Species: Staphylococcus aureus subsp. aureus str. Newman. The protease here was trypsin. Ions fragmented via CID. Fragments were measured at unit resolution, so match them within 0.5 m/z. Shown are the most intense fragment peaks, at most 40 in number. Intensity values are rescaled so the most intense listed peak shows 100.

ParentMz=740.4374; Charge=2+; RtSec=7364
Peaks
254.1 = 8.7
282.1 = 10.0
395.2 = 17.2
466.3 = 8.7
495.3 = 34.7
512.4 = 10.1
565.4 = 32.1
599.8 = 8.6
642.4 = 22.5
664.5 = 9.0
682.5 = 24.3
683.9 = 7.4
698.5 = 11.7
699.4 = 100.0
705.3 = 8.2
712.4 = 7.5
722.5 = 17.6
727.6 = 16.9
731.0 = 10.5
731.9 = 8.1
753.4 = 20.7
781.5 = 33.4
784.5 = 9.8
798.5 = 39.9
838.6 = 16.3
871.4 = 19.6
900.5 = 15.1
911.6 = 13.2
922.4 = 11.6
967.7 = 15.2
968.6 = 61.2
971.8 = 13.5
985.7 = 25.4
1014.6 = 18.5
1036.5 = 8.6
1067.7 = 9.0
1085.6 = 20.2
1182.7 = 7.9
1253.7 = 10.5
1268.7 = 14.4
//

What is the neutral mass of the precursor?
1478.860 Da, i.e. (m/z − 1.00728) × 2.

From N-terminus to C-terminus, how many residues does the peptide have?
The peptide has 15 residues.

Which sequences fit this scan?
{"LLADVGLVGFPSVGK(+8)": 0.99}

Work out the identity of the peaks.
y5 495.3 | y6 +F 642.4 | y7 +G 699.4 | y8 +V 798.5 | y9 +L 911.6 | y10 +G 968.6 | y11 +V 1067.7 | y12 +D 1182.7 | y13 +A 1253.7 | y14++ +L 683.9 | b5 512.4 | b7 +GL 682.5 | b8 +V 781.5 | b9 +G 838.6 | b10 +F 985.7 | b13 +PSV 1268.7 | b4-H2O 395.2 | b7-H2O 664.5 | b10-H2O 967.7

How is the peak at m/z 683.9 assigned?
The annotation at m/z 683.9 is y14++, which stands for the last 14 residues (LADVGLVGFPSVGK), charge 2+.

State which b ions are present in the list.
b5, b7, b8, b9, b10 and b13.

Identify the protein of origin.
GTPase Obg (obg, A6QHI6), residues 157 to 171.

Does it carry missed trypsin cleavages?
No missed sites.